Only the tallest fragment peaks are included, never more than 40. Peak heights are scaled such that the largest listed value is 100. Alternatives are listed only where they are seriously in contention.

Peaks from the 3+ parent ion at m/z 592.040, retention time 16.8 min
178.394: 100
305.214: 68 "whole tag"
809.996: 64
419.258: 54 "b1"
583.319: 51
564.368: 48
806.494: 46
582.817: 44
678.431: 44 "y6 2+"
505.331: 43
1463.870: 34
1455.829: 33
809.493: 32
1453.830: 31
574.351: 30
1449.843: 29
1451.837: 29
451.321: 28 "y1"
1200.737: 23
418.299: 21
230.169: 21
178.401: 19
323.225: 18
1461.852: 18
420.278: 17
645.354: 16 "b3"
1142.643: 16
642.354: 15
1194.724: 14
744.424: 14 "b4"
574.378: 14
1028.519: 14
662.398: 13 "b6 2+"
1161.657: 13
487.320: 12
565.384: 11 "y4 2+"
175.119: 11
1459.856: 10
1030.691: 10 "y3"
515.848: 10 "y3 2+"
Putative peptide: [+304.2071]-NPEVFK[+304.2071]K[+304.2071]
Posterior probability: 0.90
Modified residues: a TMTpro tag on the N-terminus, a TMTpro tag on K6 and a TMTpro tag on K7 | Molecular formula: C64[13C]21H139N13[15N]6O20 | Calculated mass: 1773.0970 Da | Intensity explained: 24% | Cleavages seen: 4 of 6 | Taxon: Saccharomyces cerevisiae | Measured neutral mass: 1773.098 Da

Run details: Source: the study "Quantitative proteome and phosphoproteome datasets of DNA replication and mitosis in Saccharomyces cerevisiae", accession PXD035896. Sample source (organism): Saccharomyces cerevisiae. The study profiles proteome and phosphoproteome changes during S-phase progression and mitotic arrest in budding yeast. Triplicate cultures were synchronized in G1 with alpha factor and released into fresh medium (harvested at 30 and 40 min, early and late S-phase) or into nocodazole (harvested at 90 min, mitotic arrest). Samples were multiplexed with TMT isobaric tags. Conditions of this sample: strain: W303; material: cells; genotype: wild type; medium: YEPD (yeast extract, peptone, glucose); method: TMT isobaric labelling. Digestion protease: trypsin. Fragmentation mode: HCD.